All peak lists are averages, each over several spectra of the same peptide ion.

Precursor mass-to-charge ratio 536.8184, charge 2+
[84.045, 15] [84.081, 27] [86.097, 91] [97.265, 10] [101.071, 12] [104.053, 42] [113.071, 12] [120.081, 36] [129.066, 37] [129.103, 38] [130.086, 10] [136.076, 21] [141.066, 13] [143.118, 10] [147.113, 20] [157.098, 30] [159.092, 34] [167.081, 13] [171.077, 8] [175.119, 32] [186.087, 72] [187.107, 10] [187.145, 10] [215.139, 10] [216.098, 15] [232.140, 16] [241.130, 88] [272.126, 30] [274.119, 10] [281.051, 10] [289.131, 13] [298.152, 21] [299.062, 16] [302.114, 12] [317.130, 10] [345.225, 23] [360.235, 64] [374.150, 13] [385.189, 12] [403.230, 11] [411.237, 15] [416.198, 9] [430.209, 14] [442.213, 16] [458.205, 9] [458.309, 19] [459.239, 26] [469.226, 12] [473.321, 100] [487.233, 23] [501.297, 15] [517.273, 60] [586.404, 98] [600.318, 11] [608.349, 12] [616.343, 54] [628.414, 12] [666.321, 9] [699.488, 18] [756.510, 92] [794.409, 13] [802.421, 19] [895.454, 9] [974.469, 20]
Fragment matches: 147.113 = y1 +K, 360.235 = y3 +GR, 473.321 = y4 +L, 586.404 = y5 +I, 699.488 = y6 +L, 756.510 = y7 +G, 501.297 = y10++ +GGM, 129.066 = b2 +AG, 186.087 = b3 +G, 317.130 = b4 +M, 374.150 = b5 +G, 487.233 = b6 +L, 600.318 = b7 +I, 129.103 = y1-H2O, 130.086 = y1-NH3, 469.226 = b6-H2O, 101.071 = a2, 289.131 = a4, 459.239 = a6, 84.081 = immonium K-NH3, 86.097 = immonium L/I, 104.053 = immonium M
First choice: AGGMGLILGRK (almost certain, 99%)
Mods: none; Molecular formula: C46H85N15O12S; Share of listed intensity explained: 51%; Cleavages seen: 9 of 10; Source protein: Fructose-bisphosphate aldolase class 1 (fbaB, P0A991); Protein positions: 312-322; Organism: Escherichia coli

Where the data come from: The material is from Escherichia coli. Fragmentation by HCD.